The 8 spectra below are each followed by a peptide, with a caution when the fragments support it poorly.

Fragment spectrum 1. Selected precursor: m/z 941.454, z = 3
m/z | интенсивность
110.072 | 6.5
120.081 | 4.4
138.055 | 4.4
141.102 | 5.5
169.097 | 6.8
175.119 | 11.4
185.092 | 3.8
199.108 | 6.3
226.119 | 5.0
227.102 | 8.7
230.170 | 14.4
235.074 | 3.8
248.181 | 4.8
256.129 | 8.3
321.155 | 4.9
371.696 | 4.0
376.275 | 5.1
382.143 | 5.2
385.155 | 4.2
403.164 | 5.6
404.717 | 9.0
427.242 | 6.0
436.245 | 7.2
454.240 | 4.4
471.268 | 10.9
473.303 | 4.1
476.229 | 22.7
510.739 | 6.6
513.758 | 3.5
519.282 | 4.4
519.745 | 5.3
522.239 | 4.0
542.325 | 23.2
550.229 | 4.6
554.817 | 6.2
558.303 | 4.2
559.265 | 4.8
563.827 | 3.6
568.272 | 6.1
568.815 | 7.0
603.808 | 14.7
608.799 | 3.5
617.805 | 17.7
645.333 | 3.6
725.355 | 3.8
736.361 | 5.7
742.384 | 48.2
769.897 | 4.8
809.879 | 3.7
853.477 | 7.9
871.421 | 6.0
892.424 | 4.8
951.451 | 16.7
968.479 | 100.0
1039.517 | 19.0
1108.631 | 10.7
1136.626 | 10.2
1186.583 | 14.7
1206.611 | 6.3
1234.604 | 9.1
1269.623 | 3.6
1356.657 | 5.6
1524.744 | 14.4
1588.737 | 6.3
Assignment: (tmt)-SRS(ph)PVDSPVPASM(ox)FAPEPSSPGAAR
Probability correct: 98%
Bonds covered: 14 of 24
Protein match: GTP-binding protein 1 (Gtpbp1, D2XV59)
Location: 6-30
Taxon: Rattus norvegicus
Neutral mass: 2821.340 Da
Stretches of unproven order: S1-R2, S3-D6, P10-M13, P21-A24
Interpreted peaks:
y1 175.119
y5 471.268
y6 558.303
y7 645.333
y8 742.384
y8²⁺ 371.696
y9 871.421
y10 968.479
y11 1039.517
y12 1186.583
y16 1588.737
b2 473.303
b6 951.451
b6²⁺ 476.229
b7²⁺ 519.745
b8²⁺ 568.272
b9 1234.604
b9²⁺ 617.805
b14²⁺ 892.424
y5-NH3 454.240
y8-NH3 725.355
y13-CH4SO 1269.623
y14-CH4SO 1356.657
y16-CH4SO 1524.744
b3-H3PO4 542.325
b6-H3PO4 853.477
b6-H3PO4²⁺ 427.242
b7-H2O²⁺ 510.739
b8-H3PO4²⁺ 519.282
b8-H2O²⁺ 559.265
b9-H3PO4 1136.626
b9-H3PO4²⁺ 568.815
b9-H2O²⁺ 608.799
b12-H2O²⁺ 736.361
b13-H3PO4²⁺ 769.897
b13-H2O²⁺ 809.879
a9 1206.611
internal PA-CO 141.102
internal PA 169.097
internal SP 185.092
internal PE-CO 199.108
internal PGA 226.119
internal PE 227.102
internal SM(ox) 235.074
internal PAS 256.129
internal SM(ox)F 382.143
internal PASM(ox) 403.164
internal PASM(ox)F 550.229
Imm-F 120.081
intact tag 230.170

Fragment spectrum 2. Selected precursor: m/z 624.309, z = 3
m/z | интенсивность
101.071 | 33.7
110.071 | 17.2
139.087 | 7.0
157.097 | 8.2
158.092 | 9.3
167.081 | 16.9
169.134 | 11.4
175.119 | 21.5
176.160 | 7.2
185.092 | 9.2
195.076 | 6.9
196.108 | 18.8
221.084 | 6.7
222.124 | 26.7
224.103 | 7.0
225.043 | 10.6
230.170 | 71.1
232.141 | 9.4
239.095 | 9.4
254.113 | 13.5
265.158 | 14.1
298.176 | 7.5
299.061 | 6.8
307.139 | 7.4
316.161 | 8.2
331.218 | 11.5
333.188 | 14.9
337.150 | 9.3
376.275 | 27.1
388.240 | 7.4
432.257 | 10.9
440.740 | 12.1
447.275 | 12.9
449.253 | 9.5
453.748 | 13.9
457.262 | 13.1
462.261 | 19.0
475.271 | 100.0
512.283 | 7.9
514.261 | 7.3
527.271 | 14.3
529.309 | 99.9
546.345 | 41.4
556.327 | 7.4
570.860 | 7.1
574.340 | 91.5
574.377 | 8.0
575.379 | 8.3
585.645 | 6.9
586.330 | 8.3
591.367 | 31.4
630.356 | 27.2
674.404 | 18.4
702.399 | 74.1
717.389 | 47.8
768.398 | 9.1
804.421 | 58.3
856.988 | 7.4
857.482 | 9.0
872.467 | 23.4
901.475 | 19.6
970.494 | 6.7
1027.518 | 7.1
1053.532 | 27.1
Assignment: (tmt)-TGSVQTS(ph)PSSTPVTGR
Probability correct: 95%
Bonds covered: 14 of 15
Protein match: Regulating synaptic membrane exocytosis protein 2 (Rims2, Q9JIS1)
Location: 1100-1115
Taxon: Rattus norvegicus
Neutral mass: 1869.905 Da
Stretches of unproven order: T6-S7
Interpreted peaks:
y1 175.119
y2 232.141
y3 333.188
y4 432.257
y5 529.309
y5²⁺ 265.158
y6 630.356
y7 717.389
y8 804.421
y9 901.475
b1 331.218
b2 388.240
b3 475.271
b4 574.340
b5 702.399
y1-NH3 158.092
y3-NH3 316.161
y5-NH3 512.283
y10-H3PO4 970.494
b3-H2O 457.262
b4-H2O 556.327
b7-H3PO4 872.467
a3 447.275
a4 546.345
a5 674.404
internal PS-CO 157.097
internal PS-H2O 167.081
internal PS 185.092
internal TPV 298.176
Imm-Q 101.071
intact tag 230.170

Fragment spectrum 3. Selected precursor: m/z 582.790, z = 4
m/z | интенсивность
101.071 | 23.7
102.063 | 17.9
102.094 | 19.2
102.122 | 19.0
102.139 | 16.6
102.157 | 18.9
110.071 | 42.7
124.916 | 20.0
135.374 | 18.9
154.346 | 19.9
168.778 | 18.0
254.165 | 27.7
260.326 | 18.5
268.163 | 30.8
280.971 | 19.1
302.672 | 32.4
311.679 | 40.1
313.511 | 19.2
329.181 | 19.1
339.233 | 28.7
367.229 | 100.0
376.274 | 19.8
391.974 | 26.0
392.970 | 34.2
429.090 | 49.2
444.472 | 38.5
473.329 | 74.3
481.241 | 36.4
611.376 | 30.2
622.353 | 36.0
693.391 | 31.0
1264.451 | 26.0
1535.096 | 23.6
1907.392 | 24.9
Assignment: (tmt)-HPASAQSSPSSTPHSS(ph)PK(tmt)
Probability correct: 65%
Also possible: (tmt)-HPASAQSSPSSTPHS(ph)SPK(tmt) - 20%; other - 15%
The peaks do not settle the modification site.
Neutral mass: 2327.131 Da
Interpreted peaks for the first candidate:
y1 376.274
y2 473.329
y6²⁺ 481.241
b1 367.229
b3²⁺ 268.163
b4 622.353
b4²⁺ 311.679
b5 693.391
b4-H2O²⁺ 302.672
a1 339.233
Imm-Q 101.071
Imm-H 110.071

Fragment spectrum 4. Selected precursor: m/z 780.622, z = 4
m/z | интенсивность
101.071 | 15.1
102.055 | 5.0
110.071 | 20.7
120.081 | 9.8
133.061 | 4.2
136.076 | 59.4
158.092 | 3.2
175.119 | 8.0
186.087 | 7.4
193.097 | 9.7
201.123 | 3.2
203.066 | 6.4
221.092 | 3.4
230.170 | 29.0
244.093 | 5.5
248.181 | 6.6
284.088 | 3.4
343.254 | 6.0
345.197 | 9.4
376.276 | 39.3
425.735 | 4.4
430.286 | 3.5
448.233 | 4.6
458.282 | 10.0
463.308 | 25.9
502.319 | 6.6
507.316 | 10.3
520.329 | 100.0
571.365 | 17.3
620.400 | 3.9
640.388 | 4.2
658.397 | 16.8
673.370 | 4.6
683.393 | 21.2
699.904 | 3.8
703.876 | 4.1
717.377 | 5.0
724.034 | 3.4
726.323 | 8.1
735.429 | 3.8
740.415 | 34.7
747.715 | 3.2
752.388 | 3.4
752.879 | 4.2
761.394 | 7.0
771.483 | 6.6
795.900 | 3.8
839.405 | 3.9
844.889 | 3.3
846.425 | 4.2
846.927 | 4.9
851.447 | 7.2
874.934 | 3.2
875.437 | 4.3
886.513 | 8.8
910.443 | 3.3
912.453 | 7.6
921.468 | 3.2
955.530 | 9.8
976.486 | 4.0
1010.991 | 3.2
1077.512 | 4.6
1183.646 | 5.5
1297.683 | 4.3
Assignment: (tmt)-DLISLDS(ph)IDNHSSTGGQSDQGYGSK(tmt)
Probability correct: 98%
Bonds covered: 11 of 24
Neutral mass: 3118.459 Da
Stretches of unproven order: S7-Q20
Interpreted peaks:
y1 376.276
y2 463.308
y3 520.329
y4 683.393
y5 740.415
b1 345.197
b2 458.282
b3 571.365
b4 658.397
b5 771.483
b6 886.513
y3-H2O 502.319
y6-NH3 851.447
y6-H2O²⁺ 425.735
b4-H2O 640.388
b7-H3PO4 955.530
b9-H3PO4 1183.646
b10-H3PO4 1297.683
b12-H3PO4²⁺ 761.394
b13-H2O²⁺ 844.889
b16-H3PO4²⁺ 912.453
b17-H3PO4²⁺ 976.486
b19-H3PO4²⁺ 1077.512
a2 430.286
internal GQ-CO 158.092
internal GQ 186.087
internal GY-CO 193.097
internal IS 201.123
internal SD 203.066
internal GY 221.092
internal DQ 244.093
Imm-Q 101.071
Imm-H 110.071
Imm-Y 136.076
intact tag 230.170

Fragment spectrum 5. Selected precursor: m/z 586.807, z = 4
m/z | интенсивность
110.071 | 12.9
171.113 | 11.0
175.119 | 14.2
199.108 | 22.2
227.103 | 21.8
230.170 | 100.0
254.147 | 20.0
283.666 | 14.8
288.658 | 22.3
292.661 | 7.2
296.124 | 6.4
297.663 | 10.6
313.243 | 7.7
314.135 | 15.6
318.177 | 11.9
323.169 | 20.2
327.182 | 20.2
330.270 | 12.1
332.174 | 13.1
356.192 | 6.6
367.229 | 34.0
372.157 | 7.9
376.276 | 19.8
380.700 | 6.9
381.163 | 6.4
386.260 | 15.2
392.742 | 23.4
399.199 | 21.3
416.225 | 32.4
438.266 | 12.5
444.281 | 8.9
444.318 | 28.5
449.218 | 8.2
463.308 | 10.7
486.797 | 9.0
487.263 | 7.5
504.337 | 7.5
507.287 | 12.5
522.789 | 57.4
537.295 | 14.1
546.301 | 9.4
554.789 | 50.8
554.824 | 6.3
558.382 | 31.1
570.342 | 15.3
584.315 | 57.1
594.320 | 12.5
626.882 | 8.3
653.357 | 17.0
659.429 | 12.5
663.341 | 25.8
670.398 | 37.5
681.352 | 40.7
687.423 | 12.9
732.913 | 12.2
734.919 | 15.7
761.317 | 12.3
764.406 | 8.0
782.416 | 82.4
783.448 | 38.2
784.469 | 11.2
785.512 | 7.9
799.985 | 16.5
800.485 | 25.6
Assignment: (tmt)-HAS(ph)SSPESLK(tmt)PTPAPGSR
Probability correct: 90%
Also possible: (tmt)-HASS(ph)SPESLK(tmt)PTPAPGSR - 5%; (tmt)-HASSS(ph)PESLK(tmt)PTPAPGSR - 5%
The peaks do not settle the modification site.
Bonds covered: 12 of 17
Protein match: Serine/arginine repetitive matrix 2 (Srrm2, A0A8I6A2Y2)
Location: 430-447
Taxon: Rattus norvegicus
Neutral mass: 2343.199 Da
Stretches of unproven order: S3-S5, P11-T12, P15-S17
Interpreted peaks for the first candidate:
y1 175.119
y4 416.225
y5 487.263
y6 584.315
y6²⁺ 292.661
y8 782.416
y9²⁺ 570.342
y10²⁺ 626.882
y11²⁺ 670.398
y12²⁺ 734.919
y13²⁺ 783.448
b1 367.229
b2 438.266
y4-NH3 399.199
y8-H2O 764.406
b3-H3PO4 507.287
b3-H3PO4²⁺ 254.147
b4-H3PO4 594.320
b4-H3PO4²⁺ 297.663
b5-H3PO4 681.352
b5-H2O 761.317
b5-H2O²⁺ 381.163
b10-H3PO4²⁺ 732.913
internal PT-CO 171.113
internal PT 199.108
internal PE 227.103
internal SPE-H2O 296.124
internal SPE 314.135
internal PAPG 323.169
internal SLK(tmt) 558.382
internal ESLK(tmt) 687.423
Imm-H 110.071
intact tag 230.170

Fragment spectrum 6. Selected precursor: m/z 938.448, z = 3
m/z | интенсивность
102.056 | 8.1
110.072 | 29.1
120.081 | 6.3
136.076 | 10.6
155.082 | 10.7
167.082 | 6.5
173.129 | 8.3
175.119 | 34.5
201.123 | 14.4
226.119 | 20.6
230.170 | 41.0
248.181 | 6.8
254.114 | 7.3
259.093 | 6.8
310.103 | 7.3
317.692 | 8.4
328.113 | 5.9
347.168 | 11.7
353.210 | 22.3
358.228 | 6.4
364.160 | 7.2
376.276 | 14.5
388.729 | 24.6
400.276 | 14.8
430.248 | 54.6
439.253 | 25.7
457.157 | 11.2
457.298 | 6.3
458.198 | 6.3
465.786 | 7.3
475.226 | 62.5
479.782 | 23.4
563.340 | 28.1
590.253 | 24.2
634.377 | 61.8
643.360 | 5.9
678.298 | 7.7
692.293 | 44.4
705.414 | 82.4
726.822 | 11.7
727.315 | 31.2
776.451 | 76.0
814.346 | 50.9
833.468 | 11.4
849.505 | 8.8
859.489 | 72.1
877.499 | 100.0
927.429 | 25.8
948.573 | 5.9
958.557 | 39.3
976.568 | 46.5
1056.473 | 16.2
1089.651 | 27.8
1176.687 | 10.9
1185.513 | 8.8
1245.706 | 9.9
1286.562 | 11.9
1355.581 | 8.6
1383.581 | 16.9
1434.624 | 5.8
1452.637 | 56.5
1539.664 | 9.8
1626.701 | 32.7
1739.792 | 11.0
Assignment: (tmt)-GLYAAATVISSPS(ph)TEELSHDQGDR
Probability correct: 90%
Also possible: (tmt)-GLYAAATVISSPST(ph)EELSHDQGDR - 5%
The peaks do not settle the modification site.
Bonds covered: 19 of 23
Protein match: Rap guanine nucleotide exchange factor 2 (Rapgef2, F1M386)
Location: 1212-1235
Taxon: Rattus norvegicus
Neutral mass: 2812.322 Da
Stretches of unproven order: G1-L2, S11-S13, G22-D23
Interpreted peaks for the first candidate:
y1 175.119
y3 347.168
y4 475.226
y5 590.253
y6 727.315
y6²⁺ 364.160
y7 814.346
y8 927.429
y9 1056.473
y10 1185.513
y11 1286.562
b2 400.276
b3 563.340
b4 634.377
b5 705.414
b6 776.451
b7 877.499
b8 976.568
b9 1089.651
b10 1176.687
y4-NH3 458.198
y12-H3PO4 1355.581
y12-H3PO4²⁺ 678.298
y13-H3PO4 1452.637
y13-H3PO4²⁺ 726.822
y14-H3PO4 1539.664
y15-H3PO4 1626.701
y16-H3PO4 1739.792
b7-H2O 859.489
b8-H2O 958.557
b11-H2O 1245.706
a7 849.505
a8 948.573
internal TV-CO 173.129
internal TV 201.123
internal EE 259.093
Imm-E 102.056
Imm-H 110.072
Imm-Y 136.076
intact tag 230.170

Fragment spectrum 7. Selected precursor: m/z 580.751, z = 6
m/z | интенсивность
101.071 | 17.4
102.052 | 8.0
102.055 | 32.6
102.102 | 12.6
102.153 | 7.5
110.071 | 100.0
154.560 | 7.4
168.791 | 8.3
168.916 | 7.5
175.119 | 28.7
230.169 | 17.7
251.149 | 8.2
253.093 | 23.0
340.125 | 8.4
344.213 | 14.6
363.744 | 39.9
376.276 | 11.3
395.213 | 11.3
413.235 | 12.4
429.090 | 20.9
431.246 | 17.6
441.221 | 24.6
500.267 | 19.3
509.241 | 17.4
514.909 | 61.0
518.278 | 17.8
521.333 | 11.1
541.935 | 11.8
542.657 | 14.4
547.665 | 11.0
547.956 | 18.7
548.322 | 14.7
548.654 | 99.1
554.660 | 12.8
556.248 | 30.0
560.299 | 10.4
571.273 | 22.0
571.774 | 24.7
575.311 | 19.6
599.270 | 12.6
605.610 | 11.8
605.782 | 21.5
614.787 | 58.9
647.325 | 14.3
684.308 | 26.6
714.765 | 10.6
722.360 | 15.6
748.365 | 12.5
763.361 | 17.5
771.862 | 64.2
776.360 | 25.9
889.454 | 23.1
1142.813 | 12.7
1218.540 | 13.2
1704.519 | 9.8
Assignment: (tmt)-GGSSEELHDS(ph)PQDSSDPARPGNEHQDHER
Probability correct: 65%
Also possible: (tmt)-GGSSEELHDSPQDS(ph)SDPARPGNEHQDHER - 20%; (tmt)-GGSSEELHDSPQDSS(ph)DPARPGNEHQDHER - 15%
The peaks do not settle the modification site.
Neutral mass: 3478.462 Da
Interpreted peaks for the first candidate:
y1 175.119
y3 441.221
y4 556.248
y5 684.308
y10 1218.540
y13²⁺ 771.862
y13³⁺ 514.909
b2 344.213
b3 431.246
b4 518.278
b5 647.325
b6 776.360
b7 889.454
b9²⁺ 571.273
y13-NH3²⁺ 763.361
b3-H2O 413.235
b4-H2O 500.267
b10-H3PO4²⁺ 605.782
a6 748.365
internal LH 251.149
internal HD 253.093
Imm-Q 101.071
Imm-E 102.055
Imm-H 110.071
intact tag 230.169
b9²⁺ 13C 571.774

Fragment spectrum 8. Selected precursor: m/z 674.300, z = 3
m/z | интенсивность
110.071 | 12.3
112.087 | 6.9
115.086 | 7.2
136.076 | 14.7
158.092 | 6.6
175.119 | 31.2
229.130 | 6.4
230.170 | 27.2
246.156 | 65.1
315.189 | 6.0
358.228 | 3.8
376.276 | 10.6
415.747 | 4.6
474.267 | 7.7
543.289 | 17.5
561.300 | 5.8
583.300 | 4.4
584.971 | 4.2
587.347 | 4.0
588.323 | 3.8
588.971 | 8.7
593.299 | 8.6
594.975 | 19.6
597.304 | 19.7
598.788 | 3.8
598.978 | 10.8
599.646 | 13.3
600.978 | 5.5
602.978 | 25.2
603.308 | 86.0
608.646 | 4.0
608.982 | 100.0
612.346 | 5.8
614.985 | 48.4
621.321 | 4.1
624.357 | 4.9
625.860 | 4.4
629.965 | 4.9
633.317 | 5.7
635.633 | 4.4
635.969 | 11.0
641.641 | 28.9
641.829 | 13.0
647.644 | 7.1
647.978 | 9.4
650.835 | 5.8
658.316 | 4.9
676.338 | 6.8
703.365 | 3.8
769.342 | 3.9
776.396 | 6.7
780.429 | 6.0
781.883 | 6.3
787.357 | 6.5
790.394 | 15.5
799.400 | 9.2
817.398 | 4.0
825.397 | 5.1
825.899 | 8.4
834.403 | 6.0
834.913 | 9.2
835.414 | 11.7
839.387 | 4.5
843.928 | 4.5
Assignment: (tmt)-GWRPSS(ph)REDS(ph)VEAR
Probability correct: 55%
Also possible: (tmt)-GWRPS(ph)SREDS(ph)VEAR - 40%
The peaks do not settle the modification site.
Protein match: Chromogranin-A (Chga, P10354)
Location: 408-421
Taxon: Rattus norvegicus
Neutral mass: 2019.878 Da
Interpreted peaks for the first candidate:
y1 175.119
y2 246.156
y4 474.267
b3²⁺ 315.189
y1-NH3 158.092
y2-NH3 229.130
y5-H3PO4 543.289
y6-H3PO4 658.316
y7-H3PO4 787.357
b3-NH3 612.346
b9-H3PO4²⁺ 641.829
b12-H3PO4²⁺ 839.387
prec-H3PO4³⁺ 641.641
Imm-R-NH3 112.087
intact tag 230.170

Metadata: Sample origin: Rattus norvegicus. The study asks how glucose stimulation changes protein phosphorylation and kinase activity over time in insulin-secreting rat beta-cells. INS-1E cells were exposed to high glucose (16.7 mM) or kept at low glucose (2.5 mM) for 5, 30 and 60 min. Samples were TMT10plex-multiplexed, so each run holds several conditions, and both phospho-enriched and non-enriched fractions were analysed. The digestion used trypsin. The mass spectrometer used for acquisition was LTQ Orbitrap Elite.